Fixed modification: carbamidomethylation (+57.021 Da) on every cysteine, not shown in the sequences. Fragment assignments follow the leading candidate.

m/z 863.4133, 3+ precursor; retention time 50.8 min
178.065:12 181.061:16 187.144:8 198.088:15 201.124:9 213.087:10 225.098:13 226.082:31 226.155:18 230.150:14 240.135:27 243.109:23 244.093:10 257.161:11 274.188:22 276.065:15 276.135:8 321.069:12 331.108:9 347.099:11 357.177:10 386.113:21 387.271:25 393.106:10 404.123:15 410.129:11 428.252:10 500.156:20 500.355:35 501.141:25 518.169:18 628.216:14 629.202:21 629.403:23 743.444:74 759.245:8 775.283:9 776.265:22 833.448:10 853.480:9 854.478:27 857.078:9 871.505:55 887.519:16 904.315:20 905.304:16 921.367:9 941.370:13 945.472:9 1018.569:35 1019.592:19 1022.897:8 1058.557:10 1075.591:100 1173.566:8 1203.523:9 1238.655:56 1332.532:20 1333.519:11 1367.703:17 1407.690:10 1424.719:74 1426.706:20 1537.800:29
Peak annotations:
mz,ion
225.098,b2-H2O
226.082,b2-NH3
243.109,b2
244.093,internal DQ
257.161,y2-NH3
274.188,y2
276.065,internal CD
276.135,internal QF
357.177,internal NEL
386.113,b3-NH3
387.271,y3
404.123,internal CDQ
428.252,internal EKLG
500.156,b4-H2O
500.355,y4
501.141,b4-NH3
518.169,b4
628.216,b5-H2O
629.202,b5-NH3
629.403,y5
743.444,y6
775.283,b6-H2O
776.265,b6-NH3
833.448,y14++
853.480,y7-H2O
854.478,y7-NH3
857.078,prec-H2O+++
871.505,y7
904.315,b7-H2O
905.304,b7-NH3
1018.569,y8
1058.557,y9-NH3
1075.591,y9
1203.523,b10-NH3
1238.655,y10
1367.703,y11
1407.690,y12-NH3
1424.719,y12
1537.800,y13
Assignment: QNCDQFEKLGEYGFQNELIVR via the M+1 peak
P(correct): 85%
Modifications: only the fixed ones | Elemental formula: C113H171N31O37S | Calculated monoisotopic mass: 2586.2173 Da | Intensity explained: 75% | Bond coverage: 15 of 20 | Source protein: Albumin (ALB, B0JYQ0) | Protein's organism: Bos taurus | Neutral mass: 2587.218 Da (M+1 peak)

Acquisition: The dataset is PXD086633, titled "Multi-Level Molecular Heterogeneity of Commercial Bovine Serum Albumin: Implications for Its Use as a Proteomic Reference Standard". Taxon: Bos taurus. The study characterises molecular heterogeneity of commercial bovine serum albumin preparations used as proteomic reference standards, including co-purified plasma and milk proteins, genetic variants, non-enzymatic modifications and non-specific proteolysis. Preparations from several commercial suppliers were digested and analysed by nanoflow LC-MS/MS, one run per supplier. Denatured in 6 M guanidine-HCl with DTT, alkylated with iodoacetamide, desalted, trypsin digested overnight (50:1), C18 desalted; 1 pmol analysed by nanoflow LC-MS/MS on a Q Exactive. The protein sample was treated with trypsin for digestion. Acquisition: HCD on Q Exactive.